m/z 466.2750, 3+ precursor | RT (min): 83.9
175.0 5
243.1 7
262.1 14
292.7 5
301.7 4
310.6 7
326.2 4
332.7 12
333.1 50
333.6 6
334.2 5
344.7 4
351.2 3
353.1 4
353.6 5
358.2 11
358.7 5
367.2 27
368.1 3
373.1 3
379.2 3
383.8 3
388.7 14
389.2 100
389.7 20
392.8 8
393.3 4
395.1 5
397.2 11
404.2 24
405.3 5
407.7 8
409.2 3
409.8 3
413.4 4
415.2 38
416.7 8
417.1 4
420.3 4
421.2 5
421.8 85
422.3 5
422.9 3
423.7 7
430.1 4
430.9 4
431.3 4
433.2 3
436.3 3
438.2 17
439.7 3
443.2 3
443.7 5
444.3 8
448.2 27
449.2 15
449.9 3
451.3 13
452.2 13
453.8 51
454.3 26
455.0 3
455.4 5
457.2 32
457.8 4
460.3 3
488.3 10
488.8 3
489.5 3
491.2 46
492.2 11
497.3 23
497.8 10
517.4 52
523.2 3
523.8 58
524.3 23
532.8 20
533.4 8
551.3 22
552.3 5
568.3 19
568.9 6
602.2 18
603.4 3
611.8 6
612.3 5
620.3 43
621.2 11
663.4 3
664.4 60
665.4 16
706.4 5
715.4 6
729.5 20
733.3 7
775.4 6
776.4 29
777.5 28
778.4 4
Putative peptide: [+304.2071]-FVLLESAASR
Match probability: 0.99
PTMs: a TMTpro tag on the N-terminus
Monoisotopic mass: 1395.8047 Da
Precursor mass error: -1.1 ppm
Explained intensity: 39%
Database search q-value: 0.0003
Source protein: Bifunctional F420 biosynthesis protein FbiB (fbiB, A0A291Q8U7)
Organism: Streptomyces formicae
Measured neutral mass: 1395.803 Da
Ion assignments:
  175.0 y1+
  262.1 y2+
  333.1 y3+
  404.2 y4+
  491.2 y5+
  620.3 y6+
  733.3 y7+
  367.2 y7++
  423.7 y8++
  452.2 b1+
  551.3 b2+
  664.4 b3+
  453.8 b5++
  497.3 b6++
  532.8 b7++
  568.3 b8++
  488.3 b6-H2O++
  523.8 b7-H2O++
  405.3 y4+ iso1
  492.2 y5+ iso1
  552.3 b2+ iso1
  621.2 y6+ iso1
  665.4 b3+ iso1

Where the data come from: Origin (species): Streptomyces formicae. Recorded for this sample: material: whole-cell biomass; medium: SFM agar; time: 5 days growth. Enzyme used for proteolysis: trypsin. Data were collected with CID fragmentation on Orbitrap Eclipse. Fragment tolerance: 0.5 m/z.